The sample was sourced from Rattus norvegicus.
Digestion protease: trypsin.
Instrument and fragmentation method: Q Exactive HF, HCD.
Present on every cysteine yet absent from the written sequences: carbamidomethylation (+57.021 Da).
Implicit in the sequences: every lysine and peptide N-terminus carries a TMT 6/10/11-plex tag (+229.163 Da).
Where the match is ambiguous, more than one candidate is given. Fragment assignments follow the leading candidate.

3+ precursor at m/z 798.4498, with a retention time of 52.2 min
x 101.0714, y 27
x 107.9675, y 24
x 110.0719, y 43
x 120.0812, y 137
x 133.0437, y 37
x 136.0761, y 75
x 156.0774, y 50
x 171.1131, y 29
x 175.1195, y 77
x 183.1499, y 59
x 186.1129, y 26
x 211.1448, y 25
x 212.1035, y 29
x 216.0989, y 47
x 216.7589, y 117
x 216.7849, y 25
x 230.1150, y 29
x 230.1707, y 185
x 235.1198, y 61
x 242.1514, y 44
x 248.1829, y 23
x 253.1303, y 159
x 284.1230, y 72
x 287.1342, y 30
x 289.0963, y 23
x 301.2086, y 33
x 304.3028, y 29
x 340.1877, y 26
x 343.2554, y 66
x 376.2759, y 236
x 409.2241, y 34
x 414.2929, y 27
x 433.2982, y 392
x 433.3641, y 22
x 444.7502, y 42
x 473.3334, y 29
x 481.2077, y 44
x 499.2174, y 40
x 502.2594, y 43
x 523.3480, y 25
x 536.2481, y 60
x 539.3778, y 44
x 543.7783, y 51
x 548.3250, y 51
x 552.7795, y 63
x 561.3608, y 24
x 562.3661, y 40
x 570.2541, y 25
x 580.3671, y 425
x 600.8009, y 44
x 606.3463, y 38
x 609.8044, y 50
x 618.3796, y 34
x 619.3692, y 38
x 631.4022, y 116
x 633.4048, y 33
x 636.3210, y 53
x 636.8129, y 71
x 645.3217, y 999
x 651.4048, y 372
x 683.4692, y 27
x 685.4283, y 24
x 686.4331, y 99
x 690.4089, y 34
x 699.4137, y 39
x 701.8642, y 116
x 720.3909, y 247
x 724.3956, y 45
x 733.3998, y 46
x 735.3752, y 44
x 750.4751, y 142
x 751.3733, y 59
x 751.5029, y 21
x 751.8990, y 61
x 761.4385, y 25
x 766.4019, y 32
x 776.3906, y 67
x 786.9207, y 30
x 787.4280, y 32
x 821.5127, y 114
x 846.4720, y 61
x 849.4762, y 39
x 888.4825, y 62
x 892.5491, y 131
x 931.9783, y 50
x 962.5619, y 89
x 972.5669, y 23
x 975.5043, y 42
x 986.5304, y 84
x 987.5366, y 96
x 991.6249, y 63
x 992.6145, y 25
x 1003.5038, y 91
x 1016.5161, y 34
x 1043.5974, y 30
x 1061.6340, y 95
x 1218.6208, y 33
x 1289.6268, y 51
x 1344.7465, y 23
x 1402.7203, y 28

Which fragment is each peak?
y1+ +K at 376.2759; y2+ +G at 433.2982; y3+ +F at 580.3671; y4+ +A at 651.4048; y5+ +V at 750.4751; y6+ +A at 821.5127; y7+ +A at 892.5491; y8+ +V at 991.6249; b3+ +QTF at 606.3463; b4+ +N at 720.3909; b6+ +PA at 888.4825; b7+ +D at 1003.5038; b10+ +TNA at 1289.6268; b11+ +L at 1402.7203; VAA internal at 242.1514; PAD internal at 284.1230; TNA internal at 287.1342; PADTN internal at 499.2174; PADTNA internal at 570.2541; imm(Q) at 101.0714; imm(F) at 120.0812; tag ion at 230.1707

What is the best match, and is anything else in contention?
QTFNPADTNALVAAVAFGK
ID confidence: high

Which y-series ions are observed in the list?
y1, y2, y3, y4, y5, y6, y7 and y8.